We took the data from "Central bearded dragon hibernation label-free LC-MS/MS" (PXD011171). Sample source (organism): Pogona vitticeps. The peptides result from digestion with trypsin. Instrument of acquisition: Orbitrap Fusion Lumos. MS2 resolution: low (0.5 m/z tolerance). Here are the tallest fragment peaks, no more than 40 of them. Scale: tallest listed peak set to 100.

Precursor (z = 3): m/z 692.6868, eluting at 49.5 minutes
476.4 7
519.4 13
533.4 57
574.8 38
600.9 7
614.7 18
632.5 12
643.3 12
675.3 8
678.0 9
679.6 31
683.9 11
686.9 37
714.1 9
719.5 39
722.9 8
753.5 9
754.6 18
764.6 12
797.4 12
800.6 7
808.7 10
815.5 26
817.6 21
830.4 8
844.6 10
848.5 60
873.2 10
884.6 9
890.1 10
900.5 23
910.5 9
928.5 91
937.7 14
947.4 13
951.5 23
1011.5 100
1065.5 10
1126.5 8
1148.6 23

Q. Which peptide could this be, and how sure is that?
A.
1. RDLEEATLHYESTAATLR (confidence 0.99)

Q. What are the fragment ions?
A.
1011.5	y_9
928.5	b_8
848.5	y_8
533.4	b_9++
719.5	y_7
574.8	y_10++
686.9	precursor-H2O+++
679.6	b_11++
815.5	b_7
900.5	a_8
951.5	b_17++ or y_17-H2O++
1148.6	y_10
614.7	b_10++
797.4	b_7-H2O
643.3	b_5
764.6	b_13-H2O++
632.5	y_6
1065.5	b_9
844.6	b_15++
714.1	b_12-H2O++
910.5	b_8-H2O
722.9	b_12++
830.4	y_8-H2O

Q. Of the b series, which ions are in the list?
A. b5, b7, b8, b9, b10, b11, b12 and b15.

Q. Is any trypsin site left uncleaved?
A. Yes; the enzyme missed 1, after R1.

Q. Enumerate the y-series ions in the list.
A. y6, y7, y8, y9 and y10.